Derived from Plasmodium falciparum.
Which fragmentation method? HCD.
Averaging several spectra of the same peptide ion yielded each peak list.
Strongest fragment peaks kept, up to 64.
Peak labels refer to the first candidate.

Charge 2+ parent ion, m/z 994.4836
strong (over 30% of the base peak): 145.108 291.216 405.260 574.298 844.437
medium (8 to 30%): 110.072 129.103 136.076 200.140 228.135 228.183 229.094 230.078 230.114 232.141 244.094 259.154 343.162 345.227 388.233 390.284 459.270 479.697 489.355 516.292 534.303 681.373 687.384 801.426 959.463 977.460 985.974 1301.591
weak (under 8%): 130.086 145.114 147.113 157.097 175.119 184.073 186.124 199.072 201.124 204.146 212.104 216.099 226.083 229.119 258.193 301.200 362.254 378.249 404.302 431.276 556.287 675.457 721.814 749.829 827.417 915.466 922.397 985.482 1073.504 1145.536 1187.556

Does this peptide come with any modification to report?
Yes, this peptide carries an iTRAQ 4-plex tag on the N-terminus and an iTRAQ 4-plex tag on K14.

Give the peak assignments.
m/z 136.076: Imm-Y
m/z 145.108: tag ion
m/z 200.140: internal LN-CO
m/z 201.124: internal DL-CO
m/z 204.146: a1
m/z 216.099: internal EN-CO
m/z 226.083: internal EN-H2O
m/z 228.135: internal LN
m/z 229.094: internal NN
m/z 229.119: internal DL
m/z 230.078: internal ND
m/z 232.141: b1
m/z 244.094: internal EN
m/z 291.216: y1
m/z 343.162: internal LND
m/z 345.227: b2
m/z 388.233: y2-NH3
m/z 405.260: y2
m/z 431.276: a3
m/z 459.270: b3
m/z 516.292: y3-H2O
m/z 534.303: y3
m/z 556.287: b4-H2O
m/z 574.298: b4
m/z 681.373: y4
m/z 687.384: b5
m/z 801.426: b6
m/z 827.417: y5-NH3
m/z 844.437: y5
m/z 915.466: b7
m/z 959.463: y6
m/z 985.482: prec-H2O^2
m/z 985.974: prec-NH3^2
m/z 1073.504: y7
m/z 1187.556: y8
m/z 1301.591: y9

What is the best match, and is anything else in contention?
(+144.10)-SLNDLNNNDYFENK(+144.10), 0.99

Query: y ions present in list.
y1, y2, y3, y4, y5, y6, y7, y8 and y9.

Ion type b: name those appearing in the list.
b1, b2, b3, b4, b5, b6 and b7.

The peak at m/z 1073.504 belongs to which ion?
You are looking at y7 at m/z 1073.504, which corresponds to the last 7 residues (NDYFENK), charge 1+.